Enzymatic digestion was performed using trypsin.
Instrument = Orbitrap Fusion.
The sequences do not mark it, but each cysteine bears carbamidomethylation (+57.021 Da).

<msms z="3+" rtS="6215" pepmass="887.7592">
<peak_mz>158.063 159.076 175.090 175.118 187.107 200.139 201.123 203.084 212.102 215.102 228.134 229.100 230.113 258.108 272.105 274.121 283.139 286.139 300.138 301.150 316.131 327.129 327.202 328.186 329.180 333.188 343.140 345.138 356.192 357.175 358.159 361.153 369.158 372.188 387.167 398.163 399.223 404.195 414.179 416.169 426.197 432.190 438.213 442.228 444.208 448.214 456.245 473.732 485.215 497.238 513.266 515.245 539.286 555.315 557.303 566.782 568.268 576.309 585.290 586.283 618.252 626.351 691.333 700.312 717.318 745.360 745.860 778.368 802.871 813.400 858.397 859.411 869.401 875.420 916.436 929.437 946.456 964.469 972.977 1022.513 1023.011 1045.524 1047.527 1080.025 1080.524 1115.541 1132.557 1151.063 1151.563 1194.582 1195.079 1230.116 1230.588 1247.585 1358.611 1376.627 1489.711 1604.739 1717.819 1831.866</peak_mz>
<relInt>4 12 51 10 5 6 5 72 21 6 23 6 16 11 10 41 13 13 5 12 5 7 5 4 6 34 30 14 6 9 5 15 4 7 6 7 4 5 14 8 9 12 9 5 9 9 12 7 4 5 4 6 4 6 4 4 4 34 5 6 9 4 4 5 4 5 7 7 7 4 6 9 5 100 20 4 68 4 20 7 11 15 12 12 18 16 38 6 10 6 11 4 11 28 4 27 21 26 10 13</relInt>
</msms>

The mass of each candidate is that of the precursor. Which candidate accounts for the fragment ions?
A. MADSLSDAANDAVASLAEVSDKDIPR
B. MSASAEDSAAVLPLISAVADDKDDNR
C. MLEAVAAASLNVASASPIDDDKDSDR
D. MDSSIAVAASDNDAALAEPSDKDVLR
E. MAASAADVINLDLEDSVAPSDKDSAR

Option E: MAASAADVINLDLEDSVAPSDKDSAR.

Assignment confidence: very high
What each peak is: 159.076 [int(AS)], 175.090 [a2], 175.118 [y1], 187.107 [int(SV)], 200.139 [int(IN-CO)], 203.084 [b2], 212.102 [int(AAS-H2O)], 215.102 [int(DV)], 228.134 [int(IN)], 230.113 [int(AAS)], 258.108 [int(AAD)], 274.121 [b3], 286.139 [int(ADV)], 301.150 [int(AASA)], 327.202 [int(VIN)], 328.186 [int(DVI)], 333.188 [y3], 343.140 [b4-H2O], 345.138 [int(SAAD)], 357.175 [int(AADV)], 358.159 [int(DLE)], 361.153 [b4], 399.223 [int(ADVI)], 404.195 [a5], 414.179 [b5-H2O], 432.190 [b5], 438.213 [y8^2], 442.228 [int(DVIN)], 448.214 [y4], 456.245 [int(INLD)], 473.732 [y9^2], 485.215 [b6-H2O], 566.782 [y11^2], 576.309 [y5], 618.252 [b7], 691.333 [y6], 717.318 [b8], 745.360 [y14^2], 745.860 [y14^2 isotope], 778.368 [y7], 802.871 [y15^2], 858.397 [y8-NH3], 859.411 [y16^2], 875.420 [y8], 916.436 [y17^2], 929.437 [y9-NH3], 946.456 [y9], 964.469 [y18-NH3^2], 972.977 [y18^2], 1022.513 [y19^2], 1023.011 [y19^2 isotope], 1045.524 [y10], 1080.025 [y20^2], 1080.524 [y20^2 isotope], 1115.541 [y21^2], 1132.557 [y11], 1151.063 [y22^2], 1151.563 [y22^2 isotope], 1194.582 [y23^2], 1195.079 [y23^2 isotope], 1247.585 [y12], 1358.611 [y13-H2O], 1376.627 [y13], 1489.711 [y14], 1604.739 [y15], 1717.819 [y16], 1831.866 [y17]